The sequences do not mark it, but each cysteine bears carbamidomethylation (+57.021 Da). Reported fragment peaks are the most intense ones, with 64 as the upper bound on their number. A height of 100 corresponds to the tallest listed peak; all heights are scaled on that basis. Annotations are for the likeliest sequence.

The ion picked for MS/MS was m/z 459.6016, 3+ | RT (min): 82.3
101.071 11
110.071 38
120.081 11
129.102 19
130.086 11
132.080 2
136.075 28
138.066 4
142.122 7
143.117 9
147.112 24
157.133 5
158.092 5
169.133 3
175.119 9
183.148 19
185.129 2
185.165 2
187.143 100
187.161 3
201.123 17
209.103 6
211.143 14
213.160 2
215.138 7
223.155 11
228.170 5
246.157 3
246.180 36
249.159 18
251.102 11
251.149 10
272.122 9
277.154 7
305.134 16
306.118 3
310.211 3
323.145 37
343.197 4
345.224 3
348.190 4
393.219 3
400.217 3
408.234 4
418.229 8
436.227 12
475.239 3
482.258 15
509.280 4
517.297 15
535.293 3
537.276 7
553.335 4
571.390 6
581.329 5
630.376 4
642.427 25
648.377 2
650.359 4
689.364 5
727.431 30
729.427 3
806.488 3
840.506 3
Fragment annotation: 110.071 [H immonium] | 129.102 [y1-H2O] | 130.086 [y1-NH3] | 147.112 [y1] | 183.148 [int IP-CO] | 185.165 [int IV-CO] | 187.143 [a2] | 209.103 [int AH] | 211.143 [int IP] | 213.160 [int IV] | 215.138 [b2] | 223.155 [int HI-CO] | 228.170 [y2-H2O] | 246.180 [y2] | 251.149 [int HI] | 272.122 [int VGD] | 310.211 [int PIV] | 323.145 [int NAH] | 343.197 [y3-H2O] | 400.217 [b4] | 418.229 [y4] | 436.227 [int INAH] | 482.258 [int PIVGD] | 509.280 [a5] | 517.297 [y5] | 537.276 [b5] | 581.329 [int PIVGDV] | 630.376 [y6] | 650.359 [b6] | 727.431 [y7]
Plausible peptides:
1. TINAHIPIVGDVK (confidence 99%)
Modified residues: none | Chemical formula: C62H105N17O18 | Calculated monoisotopic mass: 1375.7823 Da | Precursor mass error: +0.5 ppm | Bonds covered: 9 of 12 | Neutral mass: 1375.783 Da

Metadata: The peptides result from digestion with trypsin. MS2 spectra: HCD, acquired on Q Exactive.